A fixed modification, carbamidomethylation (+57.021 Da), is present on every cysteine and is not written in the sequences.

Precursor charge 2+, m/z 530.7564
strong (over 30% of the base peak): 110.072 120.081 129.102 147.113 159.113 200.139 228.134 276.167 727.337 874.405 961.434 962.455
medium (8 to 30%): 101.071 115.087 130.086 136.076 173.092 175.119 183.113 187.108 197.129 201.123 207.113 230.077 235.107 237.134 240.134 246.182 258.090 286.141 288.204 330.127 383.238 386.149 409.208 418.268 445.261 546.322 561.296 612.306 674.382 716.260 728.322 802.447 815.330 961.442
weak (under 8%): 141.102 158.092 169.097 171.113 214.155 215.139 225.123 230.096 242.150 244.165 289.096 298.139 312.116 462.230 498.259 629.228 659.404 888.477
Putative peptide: VSFDNDHVK
How sure: high
PTMs: none | Chemical formula: C46H69N13O16 | Calculated mass: 1059.4985 Da | Share of listed intensity explained: 38% | Cleavages seen: 7 of 8 | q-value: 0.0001 | Taxon: Danio rerio | Observed mass: 1059.498 Da | Order not fixed by the main ion series: N5-D6
Fragment ions: 110.072 = immonium H | 120.081 = immonium F | 129.102 = y1-H2O | 130.086 = y1-NH3 | 147.113 = y1 | 159.113 = a2 | 169.097 = b2-H2O | 187.108 = b2 | 246.182 = y2 | 383.238 = y3 | 612.306 = y5 | 727.337 = y6 | 815.330 = b7 | 874.405 = y7 | 961.434 = y8

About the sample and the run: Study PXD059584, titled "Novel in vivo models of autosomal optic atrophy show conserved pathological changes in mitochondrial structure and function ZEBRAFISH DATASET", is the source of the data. Biological source: Danio rerio. Recorded for this sample: material: larval heads. Enzymatic digestion was performed using trypsin. MS instrument: Q Exactive. Processing: isotope clusters collapsed and converted to charge 1; other peaks left as measured.